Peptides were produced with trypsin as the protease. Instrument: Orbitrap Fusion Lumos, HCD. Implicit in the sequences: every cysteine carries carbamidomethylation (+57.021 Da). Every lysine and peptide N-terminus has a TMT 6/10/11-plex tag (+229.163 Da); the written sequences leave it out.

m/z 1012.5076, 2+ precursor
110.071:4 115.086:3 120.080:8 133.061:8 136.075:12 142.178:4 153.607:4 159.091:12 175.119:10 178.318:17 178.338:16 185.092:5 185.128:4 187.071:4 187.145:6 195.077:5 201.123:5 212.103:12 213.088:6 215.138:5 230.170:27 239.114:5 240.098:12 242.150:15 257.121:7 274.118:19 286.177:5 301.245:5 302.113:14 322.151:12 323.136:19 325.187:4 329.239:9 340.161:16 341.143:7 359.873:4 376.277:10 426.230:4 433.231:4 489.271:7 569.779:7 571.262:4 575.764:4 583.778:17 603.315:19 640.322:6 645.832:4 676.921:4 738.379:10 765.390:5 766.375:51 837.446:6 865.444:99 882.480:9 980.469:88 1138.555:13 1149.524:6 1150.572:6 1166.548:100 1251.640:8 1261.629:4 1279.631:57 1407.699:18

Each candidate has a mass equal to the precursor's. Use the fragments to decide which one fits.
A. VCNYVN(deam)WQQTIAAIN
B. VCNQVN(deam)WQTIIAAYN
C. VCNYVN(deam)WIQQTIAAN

Chosen: C (VCNYVN(deam)WIQQTIAAN). Per candidate, the matched b and y ions number 8 for A, 4 for B and 10 for C.

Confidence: 99%
Assignments: 133.061 y1 +N | 329.239 b1 +V | 489.271 b2 +C | 603.315 b3 +N | 766.375 b4 +Y | 865.444 b5 +V | 980.469 b6 +N(deam) | 1166.548 b7 +W | 1279.631 b8 +I | 1407.699 b9 +Q | 187.071 y2-NH3 | 1149.524 b7-NH3 | 1261.629 b8-H2O | 301.245 a1 | 738.379 a4 | 837.446 a5 | 1138.555 a7 | 1251.640 a8 | 185.128 int IA | 187.145 int TI-CO | 215.138 int TI | 242.150 int IQ | 274.118 int N(deam)W-CO | 286.177 int TIA | 302.113 int N(deam)W | 136.075 imm(Y) | 159.091 imm(W) | 230.170 cleaved tag